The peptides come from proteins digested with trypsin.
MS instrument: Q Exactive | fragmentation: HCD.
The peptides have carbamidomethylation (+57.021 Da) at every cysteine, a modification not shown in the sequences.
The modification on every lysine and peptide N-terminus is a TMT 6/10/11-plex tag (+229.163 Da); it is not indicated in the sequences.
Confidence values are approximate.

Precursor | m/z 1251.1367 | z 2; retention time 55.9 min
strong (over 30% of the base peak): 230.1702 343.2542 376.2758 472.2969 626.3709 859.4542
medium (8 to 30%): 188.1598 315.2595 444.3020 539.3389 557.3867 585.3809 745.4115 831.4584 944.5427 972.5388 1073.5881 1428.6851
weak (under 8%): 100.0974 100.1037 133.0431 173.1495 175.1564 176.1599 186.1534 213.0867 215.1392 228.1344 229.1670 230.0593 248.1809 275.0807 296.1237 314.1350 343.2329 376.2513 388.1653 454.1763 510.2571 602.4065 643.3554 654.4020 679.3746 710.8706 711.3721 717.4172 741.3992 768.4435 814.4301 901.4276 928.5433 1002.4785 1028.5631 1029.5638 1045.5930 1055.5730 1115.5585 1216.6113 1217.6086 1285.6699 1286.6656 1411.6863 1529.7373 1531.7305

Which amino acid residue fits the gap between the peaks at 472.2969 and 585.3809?
With a residue mass of 113.0841, leucine or isoleucine (L/I) matches the gap of 113.0840.

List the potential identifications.
LEICNLTPDTLTCDSYK
Match probability: 99%

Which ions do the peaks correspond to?
imm. C(cam): 133.0431
int(PD): 213.0867
int(LT): 215.1392
int(NL): 228.1344
whole tag: 230.1702
int(CN): 275.0807
int(TPD-H2O): 296.1237
int(TPD): 314.1350
a1: 315.2595
b1: 343.2542
y1: 376.2758
int(ICN): 388.1653
a2: 444.3020
b2: 472.2969
y2: 539.3389
a3: 557.3867
b3: 585.3809
y3: 626.3709
a4: 717.4172
y4: 741.3992
b4: 745.4115
a5: 831.4584
b5: 859.4542
y5: 901.4276
a6: 944.5427
b6: 972.5388
y6: 1002.4785
a7: 1045.5930
b7-H2O: 1055.5730
b7: 1073.5881
y7: 1115.5585
y8: 1216.6113
y8 M+1: 1217.6086
b9: 1285.6699
b9 M+1: 1286.6656
y10: 1428.6851
y11: 1529.7373

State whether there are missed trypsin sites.
Zero missed sites.

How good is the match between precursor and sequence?
Computed m/z 1251.1370, giving -0.3 ppm error.

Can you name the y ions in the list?
y1, y2, y3, y4, y5, y6, y7, y8, y10 and y11.